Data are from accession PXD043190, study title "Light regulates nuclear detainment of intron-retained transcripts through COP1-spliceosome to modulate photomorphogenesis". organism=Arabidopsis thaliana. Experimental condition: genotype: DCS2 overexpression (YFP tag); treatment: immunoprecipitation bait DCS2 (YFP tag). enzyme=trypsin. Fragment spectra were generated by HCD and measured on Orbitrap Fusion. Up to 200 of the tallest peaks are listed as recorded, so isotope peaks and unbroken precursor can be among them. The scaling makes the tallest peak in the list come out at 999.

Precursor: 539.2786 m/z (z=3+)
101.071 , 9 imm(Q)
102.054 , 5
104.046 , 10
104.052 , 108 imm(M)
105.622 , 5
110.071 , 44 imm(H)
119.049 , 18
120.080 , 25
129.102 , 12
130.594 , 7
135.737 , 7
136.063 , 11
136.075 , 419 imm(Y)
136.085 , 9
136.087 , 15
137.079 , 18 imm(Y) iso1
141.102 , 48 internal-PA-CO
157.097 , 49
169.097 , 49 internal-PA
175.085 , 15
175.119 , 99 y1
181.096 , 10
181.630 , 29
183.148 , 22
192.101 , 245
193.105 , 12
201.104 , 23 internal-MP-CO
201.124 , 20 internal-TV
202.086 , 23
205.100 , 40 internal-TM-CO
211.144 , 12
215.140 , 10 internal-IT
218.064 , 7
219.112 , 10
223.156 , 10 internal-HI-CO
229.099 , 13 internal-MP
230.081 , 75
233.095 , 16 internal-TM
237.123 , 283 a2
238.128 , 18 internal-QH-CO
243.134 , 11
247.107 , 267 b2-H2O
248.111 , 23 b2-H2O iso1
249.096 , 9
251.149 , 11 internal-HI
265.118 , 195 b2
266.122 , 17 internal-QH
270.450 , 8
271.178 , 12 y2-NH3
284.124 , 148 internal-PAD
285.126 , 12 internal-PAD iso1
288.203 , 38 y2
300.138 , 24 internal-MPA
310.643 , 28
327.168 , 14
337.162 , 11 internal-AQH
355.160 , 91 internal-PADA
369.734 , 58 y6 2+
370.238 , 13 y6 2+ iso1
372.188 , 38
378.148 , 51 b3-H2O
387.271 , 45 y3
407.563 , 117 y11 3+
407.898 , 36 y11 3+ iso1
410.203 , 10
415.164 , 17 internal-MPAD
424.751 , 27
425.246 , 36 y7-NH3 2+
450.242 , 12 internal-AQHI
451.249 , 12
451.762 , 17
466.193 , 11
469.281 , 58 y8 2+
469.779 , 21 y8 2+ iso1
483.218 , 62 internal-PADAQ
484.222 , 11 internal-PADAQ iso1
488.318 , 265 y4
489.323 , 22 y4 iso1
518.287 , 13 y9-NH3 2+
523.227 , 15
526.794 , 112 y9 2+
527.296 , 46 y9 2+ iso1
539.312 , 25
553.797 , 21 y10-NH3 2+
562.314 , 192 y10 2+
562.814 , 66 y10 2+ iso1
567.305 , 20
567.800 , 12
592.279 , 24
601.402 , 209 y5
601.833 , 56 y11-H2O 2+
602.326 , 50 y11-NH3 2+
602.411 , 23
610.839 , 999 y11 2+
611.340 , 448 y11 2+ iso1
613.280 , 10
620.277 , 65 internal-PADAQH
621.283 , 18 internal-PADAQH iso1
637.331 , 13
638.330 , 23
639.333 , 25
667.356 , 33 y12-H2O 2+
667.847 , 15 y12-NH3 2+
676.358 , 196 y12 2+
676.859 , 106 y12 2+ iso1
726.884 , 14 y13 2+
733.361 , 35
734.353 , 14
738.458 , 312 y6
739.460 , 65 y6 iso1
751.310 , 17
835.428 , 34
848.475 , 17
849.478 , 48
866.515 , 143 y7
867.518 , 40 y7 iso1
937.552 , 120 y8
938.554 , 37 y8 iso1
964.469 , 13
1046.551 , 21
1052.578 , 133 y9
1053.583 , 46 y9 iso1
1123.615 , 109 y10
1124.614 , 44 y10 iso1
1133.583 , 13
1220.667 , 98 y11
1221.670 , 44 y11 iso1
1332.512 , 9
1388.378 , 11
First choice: YTMPADAQHITVLR
Est. probability: 99%
Could also be: none in contention
Chemical formula: C71H114N20O21S
Theoretical neutral mass: 1614.8188 Da
Share of listed intensity explained: 84%
Cleavages seen: 13 of 13
Neutral mass: 1614.814 Da
Cleavage: one end was not made by the enzyme